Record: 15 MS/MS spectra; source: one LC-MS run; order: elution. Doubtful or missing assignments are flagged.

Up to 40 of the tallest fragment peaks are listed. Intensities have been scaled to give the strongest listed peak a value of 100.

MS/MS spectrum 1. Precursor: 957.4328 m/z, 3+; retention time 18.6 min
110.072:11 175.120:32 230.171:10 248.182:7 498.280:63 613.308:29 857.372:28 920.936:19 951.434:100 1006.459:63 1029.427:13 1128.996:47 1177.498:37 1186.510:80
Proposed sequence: (tmt)-ERELEEC(cam)QRNHEGDEDDSHVR isolated at M+2 (prob. 75%) / (tmt)-ERELEEC(cam)QRN(deam)HEGDEDDSHVR isolated at M+1 (prob. 10%) / anything else (prob. 15%)
Deamidation and a 13C precursor both add about 1 Da.
Precursor neutral mass: 2869.277 Da (M+2 peak)
Interpreted peaks (top candidate):
110.072 immonium H
175.120 y1
230.171 intact tag
498.280 y4
613.308 y5
857.372 y7
1006.459 b14^2
1029.427 y9
1177.498 y19^2

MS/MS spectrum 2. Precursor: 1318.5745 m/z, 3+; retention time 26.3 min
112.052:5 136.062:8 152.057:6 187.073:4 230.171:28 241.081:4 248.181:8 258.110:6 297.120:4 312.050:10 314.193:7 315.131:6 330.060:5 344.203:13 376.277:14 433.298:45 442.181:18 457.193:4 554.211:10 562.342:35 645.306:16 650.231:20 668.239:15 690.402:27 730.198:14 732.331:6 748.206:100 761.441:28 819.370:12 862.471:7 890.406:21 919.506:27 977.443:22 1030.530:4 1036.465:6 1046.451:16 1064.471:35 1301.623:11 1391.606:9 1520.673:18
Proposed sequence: (tmt)-EGGGDSSASSPTEEEQEQGEIGAC(cam)S(ph)DEGTAQEGK(tmt) isolated at M+2 (prob. 65%) / (tmt)-EGGGDSSASSPTEEEQEQ(deam)GEIGAC(cam)S(ph)DEGTAQEGK(tmt) isolated at M+1 (prob. 10%) / (tmt)-EGGGDSSASSPTEEEQ(deam)EQGEIGAC(cam)S(ph)DEGTAQEGK(tmt) isolated at M+1 (prob. 10%) / (tmt)-EGGGDSSASSPT(ph)EEEQEQGEIGAC(cam)SDEGTAQEGK(tmt) isolated at M+2 (prob. 5%)
Precursor neutral mass: 3952.702 Da (M+2 peak)
Interpreted peaks (top candidate):
187.073 int. GE
230.171 intact tag
258.110 int. EQ
297.120 int. EQG-18
315.131 int. EQG
376.277 y1
433.298 y2
457.193 int. PTEE
562.342 y3
645.306 b5
690.402 y4
732.331 b6
761.441 y5
819.370 b7
890.406 b8
919.506 y7
977.443 b9
1030.530 y8-18
1046.451 b10-18
1064.471 b10
1391.606 b13
1520.673 b14

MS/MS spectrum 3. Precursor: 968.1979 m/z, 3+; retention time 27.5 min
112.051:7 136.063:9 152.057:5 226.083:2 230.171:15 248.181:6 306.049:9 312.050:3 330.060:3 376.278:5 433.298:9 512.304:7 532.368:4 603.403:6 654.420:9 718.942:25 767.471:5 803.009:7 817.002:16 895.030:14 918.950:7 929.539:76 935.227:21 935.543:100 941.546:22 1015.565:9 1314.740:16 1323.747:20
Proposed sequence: (tmt)-K(tmt)FSK(tmt)EEPVSS(ph)GPEEAVGK(tmt) isolated at M+1 (prob. 80%) / (tmt)-K(tmt)FSK(tmt)EEPVS(ph)SGPEEAVGK(tmt) isolated at M+1 (prob. 20%)
These differ only in where the modification sits.
Precursor neutral mass: 2901.572 Da (M+1 peak)
Interpreted peaks (top candidate):
230.171 intact tag
376.278 y1
433.298 y2
532.368 y3
603.403 y4
654.420 b5^2
718.942 b6^2
767.471 b7^2
817.002 b8^2
895.030 b10-98^2
1015.565 y8

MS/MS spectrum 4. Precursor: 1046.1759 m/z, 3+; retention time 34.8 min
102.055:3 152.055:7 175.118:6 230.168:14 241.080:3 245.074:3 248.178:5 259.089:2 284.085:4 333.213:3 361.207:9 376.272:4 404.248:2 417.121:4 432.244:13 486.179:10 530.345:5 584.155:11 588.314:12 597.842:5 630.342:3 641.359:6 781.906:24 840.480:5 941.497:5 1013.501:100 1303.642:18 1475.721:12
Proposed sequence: (tmt)-MAPTPIPTRS(ph)PSDSSTASTPVAEQIER isolated at M+1 (prob. 45%) / (tmt)-MAPTPIPTRSPS(ph)DSSTASTPVAEQIER isolated at M+1 (prob. 40%) / anything else (prob. 15%)
These differ only in where the modification sits.
Precursor neutral mass: 3135.506 Da (M+1 peak)
Interpreted peaks (top candidate):
102.055 immonium E
175.118 y1
230.168 intact tag
333.213 a1
361.207 b1
404.248 a2
432.244 b2
597.842 b9^2
630.342 b4
781.906 b13-98^2
840.480 b6
941.497 y8
1303.642 y25-98^2
1475.721 y14

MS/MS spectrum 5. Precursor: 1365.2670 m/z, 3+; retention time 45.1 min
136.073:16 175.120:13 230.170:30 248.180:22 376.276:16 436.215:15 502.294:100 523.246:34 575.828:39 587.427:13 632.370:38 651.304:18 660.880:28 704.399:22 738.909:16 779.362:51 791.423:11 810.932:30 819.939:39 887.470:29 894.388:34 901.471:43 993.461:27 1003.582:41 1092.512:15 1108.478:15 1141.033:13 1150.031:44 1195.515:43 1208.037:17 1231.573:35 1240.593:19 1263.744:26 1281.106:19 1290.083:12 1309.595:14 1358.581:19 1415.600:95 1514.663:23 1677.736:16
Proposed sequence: (tmt)-K(tmt)ATEDFLGSSSGYSS(ph)EDDYVGYSDVDQQSSSSR isolated at M+2 (prob. 60%) / (tmt)-K(tmt)ATEDFLGSSSGYS(ph)SEDDYVGYSDVDQQSSSSR isolated at M+2 (prob. 25%) / (tmt)-K(tmt)ATEDFLGSS(ph)SGYSSEDDYVGYSDVDQQSSSSR isolated at M+2 (prob. 5%)
These differ only in where the modification sits.
Precursor neutral mass: 4092.779 Da (M+2 peak)
Interpreted peaks (top candidate):
136.073 immonium Y
175.120 y1
230.170 intact tag
436.215 y4
502.294 b5^2
523.246 y5
575.828 b6^2
587.427 b1
632.370 b7^2
651.304 y6
660.880 b8^2
704.399 b9^2
738.909 b10-18^2
779.362 y7
791.423 b11^2
810.932 b12-18^2
819.939 b12^2
894.388 y8
901.471 b13^2
993.461 y9
1003.582 b5
1108.478 y10
1195.515 y11
1208.037 b18^2
1263.744 b7
1358.581 y12
1415.600 y13
1514.663 y14
1677.736 y15

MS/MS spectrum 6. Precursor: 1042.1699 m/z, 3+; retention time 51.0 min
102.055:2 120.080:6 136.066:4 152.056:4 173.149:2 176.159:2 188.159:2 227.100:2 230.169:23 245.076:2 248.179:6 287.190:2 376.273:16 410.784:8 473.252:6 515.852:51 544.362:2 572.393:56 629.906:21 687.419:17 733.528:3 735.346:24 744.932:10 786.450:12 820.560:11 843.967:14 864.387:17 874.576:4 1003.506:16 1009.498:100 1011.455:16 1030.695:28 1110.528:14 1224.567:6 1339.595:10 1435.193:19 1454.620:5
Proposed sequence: (tmt)-GGEFDEFVNDDT(ph)DDDLPISK(tmt)K(tmt) isolated at M+1 (prob. 99%)
Modifications: a TMT 6/10/11-plex tag on the N-terminus, phosphorylation on T12, a TMT 6/10/11-plex tag on K20 and a TMT 6/10/11-plex tag on K21; Backbone bonds with an ion: 17 of 20; Precursor neutral mass: 3123.488 Da (M+1 peak); Stretches of unproven order: G2-E3, F4-D5, P17-I18
Interpreted peaks:
102.055 immonium E
120.080 immonium F
230.169 intact tag
245.076 int. DE
287.190 b1
376.273 y1
410.784 y3^2
473.252 b3
515.852 y5^2
572.393 y6^2
629.906 y7^2
687.419 y8^2
733.528 y2
735.346 b5
744.932 y9^2
786.450 y10-98^2
820.560 y3
843.967 y11-98^2
864.387 b6
1011.455 b7
1030.695 y5
1110.528 b8
1224.567 b9
1339.595 b10
1454.620 b11

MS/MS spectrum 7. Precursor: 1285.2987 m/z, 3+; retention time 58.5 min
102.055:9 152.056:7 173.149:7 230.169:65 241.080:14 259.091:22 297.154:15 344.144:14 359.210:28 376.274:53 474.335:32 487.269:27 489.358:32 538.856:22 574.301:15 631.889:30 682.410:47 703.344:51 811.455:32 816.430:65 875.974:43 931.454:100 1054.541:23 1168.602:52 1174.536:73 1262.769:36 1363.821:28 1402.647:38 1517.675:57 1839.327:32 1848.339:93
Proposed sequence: (tmt)-EQSELDQDLDDVEEVEEEETGEETK(tmt)LK(tmt) isolated at M+1 (prob. 99%)
Modifications: a TMT 6/10/11-plex tag on the N-terminus, a TMT 6/10/11-plex tag on K25 and a TMT 6/10/11-plex tag on K27; Backbone bonds with an ion: 18 of 26; Precursor neutral mass: 3852.874 Da (M+1 peak); Stretches of unproven order: Q7-D8, L9-D10, V12-E13, E14-E16, G21-E22, T24-K25
Interpreted peaks:
102.055 immonium E
230.169 intact tag
241.080 int. EE-18
259.091 int. EE
344.144 int. DLD
359.210 b1
376.274 y1
474.335 y4^2
487.269 b2
489.358 y2
538.856 y5^2
574.301 b3
631.889 y7^2
682.410 y8^2
703.344 b4
811.455 y10^2
816.430 b5
875.974 y11^2
931.454 b6
1054.541 y14^2
1168.602 y16^2
1174.536 b8
1262.769 y7
1363.821 y8
1402.647 b10
1517.675 b11

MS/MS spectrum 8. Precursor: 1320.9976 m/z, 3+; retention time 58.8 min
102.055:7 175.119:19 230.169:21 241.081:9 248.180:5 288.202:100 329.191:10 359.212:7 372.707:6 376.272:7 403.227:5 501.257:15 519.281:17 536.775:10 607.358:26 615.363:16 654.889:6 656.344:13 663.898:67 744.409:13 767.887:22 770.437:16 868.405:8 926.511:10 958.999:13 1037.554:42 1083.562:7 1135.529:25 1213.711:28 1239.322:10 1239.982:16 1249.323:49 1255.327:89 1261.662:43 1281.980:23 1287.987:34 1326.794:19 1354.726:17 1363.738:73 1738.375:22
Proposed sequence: (tmt)-EVS(ph)SRPST(ph)PGLSVVSGISATSEDIPNK(tmt)IEDLR isolated at M+2 (prob. 45%) / (tmt)-EVSS(ph)RPST(ph)PGLSVVSGISATSEDIPNK(tmt)IEDLR isolated at M+2 (prob. 20%) / anything else (prob. 35%)
These differ only in where the modification sits.
Precursor neutral mass: 3959.971 Da (M+2 peak)
Interpreted peaks (top candidate):
102.055 immonium E
175.119 y1
230.169 intact tag
288.202 y2
359.212 b1
403.227 y3
607.358 y8^2
654.889 y9-18^2
663.898 y9^2
770.437 b5-98
868.405 b5
926.511 int. PNK(tmt)IED
958.999 y15^2
1135.529 b8-98
1213.711 y8
1326.794 y9
1354.726 y24-18^2
1363.738 y24^2

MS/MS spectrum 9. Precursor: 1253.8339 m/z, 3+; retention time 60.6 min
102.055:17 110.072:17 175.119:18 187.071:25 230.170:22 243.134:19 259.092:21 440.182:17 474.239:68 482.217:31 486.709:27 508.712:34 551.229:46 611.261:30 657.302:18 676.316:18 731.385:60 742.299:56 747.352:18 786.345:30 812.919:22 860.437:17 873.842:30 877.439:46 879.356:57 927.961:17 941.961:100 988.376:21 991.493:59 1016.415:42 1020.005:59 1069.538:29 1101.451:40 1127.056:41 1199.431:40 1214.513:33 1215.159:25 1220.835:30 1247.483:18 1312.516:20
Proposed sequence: (tmt)-EDNS(ph)EGEEILEEVGGDLEEEDDHHMEFC(cam)R isolated at M+2 (prob. 90%)
Modifications: a TMT 6/10/11-plex tag on the N-terminus, phosphorylation on S4 and carbamidomethylation on C28; Backbone bonds with an ion: 11 of 28; Precursor neutral mass: 3758.480 Da (M+2 peak); Stretches of unproven order: E1-D2, N3-E8, L10-V13, G14-D16, L17-D22, F27-C28
Interpreted peaks:
102.055 immonium E
110.072 immonium H
175.119 y1
187.071 int. EG
230.170 intact tag
243.134 int. EI
259.092 int. EE
440.182 y6^2
474.239 b2
482.217 y3
508.712 y7^2
611.261 y4
657.302 b4-98
742.299 y5
786.345 b5-98
873.842 y13^2
879.356 y6
988.376 y16^2
1016.415 y7
1101.451 b8-98
1199.431 b8
1214.513 y20-18^2
1247.483 precursor-17^3
1312.516 b9

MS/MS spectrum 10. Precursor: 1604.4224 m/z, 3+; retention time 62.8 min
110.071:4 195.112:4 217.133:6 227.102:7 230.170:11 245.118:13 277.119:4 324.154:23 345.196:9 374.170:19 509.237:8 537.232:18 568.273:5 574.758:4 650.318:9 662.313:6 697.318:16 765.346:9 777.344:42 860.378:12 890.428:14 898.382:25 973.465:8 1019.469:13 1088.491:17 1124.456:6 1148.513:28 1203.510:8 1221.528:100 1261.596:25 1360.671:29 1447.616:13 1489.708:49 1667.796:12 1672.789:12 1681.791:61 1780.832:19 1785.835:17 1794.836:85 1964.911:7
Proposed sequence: (tmt)-DTSEDIEELVEPVAAHGPK(tmt)IEEEEQEPEPPEPFEYIDD isolated at M+2 (prob. 75%) / (tmt)-DTSEDIEELVEPVAAHGPK(tmt)IEEEEQ(deam)EPEPPEPFEYIDD isolated at M+1 (prob. 15%)
Deamidation and a 13C precursor both add about 1 Da.
Precursor neutral mass: 4810.245 Da (M+2 peak)
Interpreted peaks (top candidate):
110.071 immonium H
195.112 int. PP
227.102 int. EP
230.170 intact tag
277.119 int. FE
324.154 int. PEP
345.196 b1
374.170 int. EPF
537.232 int. PFEY
568.273 int. PPEPF
650.318 int. PFEYI
662.313 b4
697.318 int. PPEPFE
765.346 int. PFEYID
777.344 b5
890.428 b6
898.382 y7
1019.469 b7
1148.513 b8
1203.510 y10-18
1221.528 y10
1261.596 b9
1360.671 b10
1447.616 y12
1489.708 b11

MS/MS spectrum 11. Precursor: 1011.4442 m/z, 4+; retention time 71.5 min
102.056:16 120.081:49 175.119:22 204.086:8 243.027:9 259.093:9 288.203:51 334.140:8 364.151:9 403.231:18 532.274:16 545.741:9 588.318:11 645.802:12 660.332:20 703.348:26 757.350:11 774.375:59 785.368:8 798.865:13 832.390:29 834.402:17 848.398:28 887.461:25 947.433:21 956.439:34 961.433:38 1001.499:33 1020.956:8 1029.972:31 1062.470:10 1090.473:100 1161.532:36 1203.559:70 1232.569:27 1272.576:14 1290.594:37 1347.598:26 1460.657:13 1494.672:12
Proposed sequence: (tmt)-TQEDEEEISTS(ph)PGVSEFVSDAFDAC(cam)NLNQEDLR isolated at M+2 (prob. 75%) / (tmt)-TQEDEEEISTSPGVSEFVS(ph)DAFDAC(cam)NLNQEDLR isolated at M+2 (prob. 10%) / (tmt)-TQEDEEEISTSPGVS(ph)EFVSDAFDAC(cam)NLNQEDLR isolated at M+2 (prob. 10%)
These differ only in where the modification sits.
Precursor neutral mass: 4041.748 Da (M+2 peak)
Interpreted peaks (top candidate):
102.056 immonium E
120.081 immonium F
175.119 y1
259.093 int. EE
288.203 y2
334.140 int. DAF
364.151 int. SEF
403.231 y3
532.274 y4
588.318 b3
660.332 y5
703.348 b4
757.350 y6-17
774.375 y6
832.390 b5
887.461 y7
961.433 b6
1001.499 y8
1090.473 b7
1161.532 y9
1203.559 b8
1232.569 y10
1272.576 b9-18
1290.594 b9
1347.598 y11
1460.657 b11-98
1494.672 y12

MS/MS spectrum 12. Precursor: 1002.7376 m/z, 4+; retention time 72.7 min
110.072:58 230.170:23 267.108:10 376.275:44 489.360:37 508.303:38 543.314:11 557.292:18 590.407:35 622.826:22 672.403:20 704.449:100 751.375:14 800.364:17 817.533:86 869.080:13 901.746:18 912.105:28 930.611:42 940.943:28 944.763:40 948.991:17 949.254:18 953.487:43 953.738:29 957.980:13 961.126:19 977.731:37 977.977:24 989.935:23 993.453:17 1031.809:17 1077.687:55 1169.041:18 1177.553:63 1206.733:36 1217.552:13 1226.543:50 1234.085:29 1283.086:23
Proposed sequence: (tmt)-MLS(ph)K(tmt)DC(cam)S(ph)QEYTDSTGIDLHEFLINTLK(tmt) isolated at M+2 (prob. 85%) / (tmt)-MLS(ph)K(tmt)DC(cam)SQEYT(ph)DSTGIDLHEFLINTLK(tmt) isolated at M+2 (prob. 5%) / (tmt)-MLS(ph)K(tmt)DC(cam)SQEY(ph)TDSTGIDLHEFLINTLK(tmt) isolated at M+2 (prob. 5%)
These differ only in where the modification sits.
Modifications: a TMT 6/10/11-plex tag on the N-terminus, phosphorylation on S3, a TMT 6/10/11-plex tag on K4, carbamidomethylation on C6, phosphorylation on S7 and a TMT 6/10/11-plex tag on K27; Backbone bonds with an ion: 10 of 26; Precursor neutral mass: 4006.921 Da (M+2 peak); Stretches of unproven order: M1-D5, C6-L18
Interpreted peaks (top candidate):
110.072 immonium H
230.170 intact tag
267.108 int. HE
376.275 y1
489.360 y2
508.303 b5-98^2
543.314 b3-98
557.292 b5^2
590.407 y3
672.403 y9^2
704.449 y4
800.364 b9-98^2
817.533 y5
930.611 y6
989.935 b12-98^2
1077.687 y7
1206.733 y8
1226.543 b17-98^2
1283.086 b18-98^2

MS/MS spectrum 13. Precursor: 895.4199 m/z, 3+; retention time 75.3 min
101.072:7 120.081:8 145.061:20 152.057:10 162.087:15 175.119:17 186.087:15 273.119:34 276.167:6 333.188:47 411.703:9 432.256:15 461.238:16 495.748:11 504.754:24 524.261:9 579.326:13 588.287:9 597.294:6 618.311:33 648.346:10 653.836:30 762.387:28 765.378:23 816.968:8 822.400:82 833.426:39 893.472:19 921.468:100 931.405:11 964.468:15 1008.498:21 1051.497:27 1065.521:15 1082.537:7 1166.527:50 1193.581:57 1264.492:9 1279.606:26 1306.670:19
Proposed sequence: (tmt)-LC(cam)DFGVSGQLIDSMANS(ph)FVGTR isolated at M+1 (prob. 99%)
Modifications: a TMT 6/10/11-plex tag on the N-terminus, carbamidomethylation on C2 and phosphorylation on S17; Backbone bonds with an ion: 15 of 21; Precursor neutral mass: 2683.238 Da (M+1 peak); Stretches of unproven order: L1-D3, D12-M14, A15-S17
Interpreted peaks:
101.072 immonium Q
120.081 immonium F
145.061 int. SG
175.119 y1
186.087 int. GQ
273.119 int. SGQ
276.167 y2
333.188 y3
432.256 y4
579.326 y5
618.311 b3
648.346 y6-98
762.387 y7-98
765.378 b4
822.400 b5
833.426 y8-98
893.472 a6
921.468 b6
931.405 y8
964.468 y9-98
1008.498 b7
1051.497 y10-98
1065.521 b8
1166.527 y11-98
1193.581 b9
1264.492 y11
1279.606 y12-98
1306.670 b10

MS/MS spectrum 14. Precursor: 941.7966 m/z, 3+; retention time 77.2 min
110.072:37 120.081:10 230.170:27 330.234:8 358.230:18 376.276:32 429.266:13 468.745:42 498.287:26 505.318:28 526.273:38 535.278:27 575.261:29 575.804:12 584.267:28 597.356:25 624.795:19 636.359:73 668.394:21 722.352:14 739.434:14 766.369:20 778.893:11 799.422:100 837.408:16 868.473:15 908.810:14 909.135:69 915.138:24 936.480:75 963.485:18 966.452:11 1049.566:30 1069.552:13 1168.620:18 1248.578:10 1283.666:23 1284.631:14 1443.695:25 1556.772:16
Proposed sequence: (tmt)-QAS(ph)VAAENSVIC(cam)SFLHYMEK(tmt) isolated at M+1 (prob. 99%)
Modifications: a TMT 6/10/11-plex tag on the N-terminus, phosphorylation on S3, carbamidomethylation on C12 and a TMT 6/10/11-plex tag on K20; Backbone bonds with an ion: 14 of 19; Precursor neutral mass: 2822.368 Da (M+1 peak); Stretches of unproven order: S3-A5, N8-V10, S13-F14
Interpreted peaks:
110.072 immonium H
120.081 immonium F
230.170 intact tag
330.234 a1
358.230 b1
376.276 y1
429.266 b2
468.745 y5^2
498.287 b3-98
505.318 y2
597.356 b4-98
636.359 y3
668.394 b5-98
722.352 y9^2
739.434 b6-98
766.369 b5
778.893 y10^2
799.422 y4
837.408 b6
868.473 b7-98
908.810 precursor-98^3
936.480 y5
963.485 b16-98^2
966.452 b7
1049.566 y6
1069.552 b9-98
1168.620 b10-98
1248.578 b10-18
1283.666 y8
1443.695 y9
1556.772 y10

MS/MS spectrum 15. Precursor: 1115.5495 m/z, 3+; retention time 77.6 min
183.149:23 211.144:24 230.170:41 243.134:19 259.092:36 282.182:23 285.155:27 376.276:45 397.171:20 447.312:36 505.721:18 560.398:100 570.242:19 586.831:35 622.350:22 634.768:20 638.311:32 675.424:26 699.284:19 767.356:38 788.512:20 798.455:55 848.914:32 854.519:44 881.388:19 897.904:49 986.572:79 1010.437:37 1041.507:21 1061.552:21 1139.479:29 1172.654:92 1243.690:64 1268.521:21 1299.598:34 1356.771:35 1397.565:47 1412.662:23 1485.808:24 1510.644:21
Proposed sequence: (tmt)-S(ph)LQENEEEEIGNLELAWDM(ox)LDLAK(tmt) isolated at M+1 (prob. 98%)
Modifications: a TMT 6/10/11-plex tag on the N-terminus, phosphorylation on S1, oxidation on M19 and a TMT 6/10/11-plex tag on K24; Backbone bonds with an ion: 14 of 23; Precursor neutral mass: 3343.627 Da (M+1 peak); Stretches of unproven order: L2-Q3, G11-M19
Interpreted peaks:
230.170 intact tag
243.134 int. EI
259.092 int. EE
285.155 int. IGN
376.276 y1
397.171 b1
447.312 y2
560.398 y3
638.311 b3
675.424 y4
767.356 b4
788.512 y5
881.388 b5
986.572 y7-64
1010.437 b6
1041.507 b7-98
1139.479 b7
1172.654 y8-64
1243.690 y9-64
1268.521 b8
1299.598 b9-98
1356.771 y10-64
1397.565 b9
1412.662 b10-98
1485.808 y11-64
1510.644 b10

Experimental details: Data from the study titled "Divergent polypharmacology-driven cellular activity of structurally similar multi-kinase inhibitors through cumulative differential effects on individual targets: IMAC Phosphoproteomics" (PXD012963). The sample under study is from Homo sapiens. Conditions of this sample: strain: NCI-H1155; material: cells; health: lung cancer cell line; dose: 1 µM; time: 3 h; extract: IMAC phosphopeptide enrichment; tmt channels: DMSO vehicle, foretinib, cabozantinib (duplicates each). The protein sample was treated with trypsin for digestion. The data come from Q Exactive.